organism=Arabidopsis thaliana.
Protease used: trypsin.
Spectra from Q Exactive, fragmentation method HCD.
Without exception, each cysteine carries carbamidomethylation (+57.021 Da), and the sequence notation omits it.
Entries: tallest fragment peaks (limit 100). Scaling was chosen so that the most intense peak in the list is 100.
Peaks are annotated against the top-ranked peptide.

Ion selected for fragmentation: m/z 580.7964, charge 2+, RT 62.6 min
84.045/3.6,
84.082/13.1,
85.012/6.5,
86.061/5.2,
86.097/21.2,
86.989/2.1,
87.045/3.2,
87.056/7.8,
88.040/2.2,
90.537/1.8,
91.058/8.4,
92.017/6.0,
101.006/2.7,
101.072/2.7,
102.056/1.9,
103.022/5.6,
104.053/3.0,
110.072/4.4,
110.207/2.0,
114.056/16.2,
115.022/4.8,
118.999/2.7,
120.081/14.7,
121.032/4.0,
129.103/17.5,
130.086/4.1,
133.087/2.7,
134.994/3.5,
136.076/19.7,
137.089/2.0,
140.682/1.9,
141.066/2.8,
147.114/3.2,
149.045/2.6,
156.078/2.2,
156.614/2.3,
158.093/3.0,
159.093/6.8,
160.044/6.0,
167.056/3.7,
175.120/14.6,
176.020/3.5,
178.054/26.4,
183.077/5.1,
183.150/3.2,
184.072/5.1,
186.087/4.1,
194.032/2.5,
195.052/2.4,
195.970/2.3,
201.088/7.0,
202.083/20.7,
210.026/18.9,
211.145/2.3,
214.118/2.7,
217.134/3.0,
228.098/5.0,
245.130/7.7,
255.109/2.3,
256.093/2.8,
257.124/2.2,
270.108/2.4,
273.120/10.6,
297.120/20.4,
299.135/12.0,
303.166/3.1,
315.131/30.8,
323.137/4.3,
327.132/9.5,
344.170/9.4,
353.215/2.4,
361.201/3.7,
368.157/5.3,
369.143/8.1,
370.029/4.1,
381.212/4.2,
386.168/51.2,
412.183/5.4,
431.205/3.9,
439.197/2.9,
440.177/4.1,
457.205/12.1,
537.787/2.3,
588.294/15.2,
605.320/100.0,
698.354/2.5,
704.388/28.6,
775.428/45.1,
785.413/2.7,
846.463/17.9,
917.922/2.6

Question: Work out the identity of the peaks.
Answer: y1 +R 175.120, y2 +W 361.201, y4 +PF 605.320, y5 +V 704.388, y6 +A 775.428, y7 +A 846.463, b1 +[+42.0106]-A 114.056, b2 +S 201.088, b3 +N 315.131, b4 +A 386.168, b5 +A 457.205, y1-NH3 158.093, y2-NH3 344.170, y4-NH3 588.294, b2-H2O 183.077, b3-H2O 297.120, b4-H2O 368.157, b4-NH3 369.143, b5-H2O 439.197, b5-NH3 440.177, a1 86.061, internal-SN-H2O 184.072, internal-NA 186.087, internal-SN 202.083, internal-PF-CO 217.134, internal-PF 245.130, internal-SNA-H2O 255.109, internal-NAA 257.124, internal-SNA 273.120, Imm-N 87.056, Imm-F 120.081, Imm-W 159.093

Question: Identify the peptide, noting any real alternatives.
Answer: [+42.0106]-ASNAAVPFWR
ID confidence: 0.99

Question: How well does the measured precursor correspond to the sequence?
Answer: Computed m/z 580.7960, giving +0.7 ppm error.

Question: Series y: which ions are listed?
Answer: y1, y2, y4, y5, y6 and y7.

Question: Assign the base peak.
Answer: m/z 605.320 is assigned as y4, that is, the last 4 residues (PFWR), charge 1+.

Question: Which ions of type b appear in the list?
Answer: b1, b2, b3, b4 and b5.